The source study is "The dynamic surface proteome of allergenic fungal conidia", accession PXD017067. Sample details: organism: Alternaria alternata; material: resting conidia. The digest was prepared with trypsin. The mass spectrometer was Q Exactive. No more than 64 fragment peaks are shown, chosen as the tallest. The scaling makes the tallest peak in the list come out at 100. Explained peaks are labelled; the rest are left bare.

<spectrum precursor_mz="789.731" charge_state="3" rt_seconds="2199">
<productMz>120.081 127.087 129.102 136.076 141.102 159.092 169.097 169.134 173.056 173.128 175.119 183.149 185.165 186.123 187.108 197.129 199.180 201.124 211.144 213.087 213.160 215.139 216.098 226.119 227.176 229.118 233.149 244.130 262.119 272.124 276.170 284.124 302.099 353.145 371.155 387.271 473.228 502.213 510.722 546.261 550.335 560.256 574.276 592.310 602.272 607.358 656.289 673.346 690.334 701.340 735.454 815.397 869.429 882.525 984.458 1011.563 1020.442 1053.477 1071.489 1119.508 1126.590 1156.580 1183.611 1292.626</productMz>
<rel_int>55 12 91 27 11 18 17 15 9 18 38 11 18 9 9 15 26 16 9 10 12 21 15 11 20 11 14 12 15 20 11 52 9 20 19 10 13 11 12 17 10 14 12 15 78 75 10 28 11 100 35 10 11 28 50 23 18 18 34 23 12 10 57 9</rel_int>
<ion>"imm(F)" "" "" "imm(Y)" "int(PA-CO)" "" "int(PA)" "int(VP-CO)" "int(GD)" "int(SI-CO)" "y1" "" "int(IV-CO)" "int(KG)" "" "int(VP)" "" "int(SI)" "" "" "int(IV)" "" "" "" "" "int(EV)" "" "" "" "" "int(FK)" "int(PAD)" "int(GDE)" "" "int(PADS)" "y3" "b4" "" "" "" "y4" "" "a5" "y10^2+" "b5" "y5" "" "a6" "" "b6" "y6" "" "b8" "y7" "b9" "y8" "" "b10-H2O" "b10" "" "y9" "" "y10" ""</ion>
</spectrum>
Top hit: RMGQEVPADSIGDEFKGYIVR
Match confidence: 0.99
Modifications: none; Molecular formula: C103H163N29O33S; Cleavages seen: 15 of 20; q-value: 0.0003; Neutral mass: 2366.171 Da; Residues whose order the peaks leave open: R1-Q4, P7-A8, I19-V20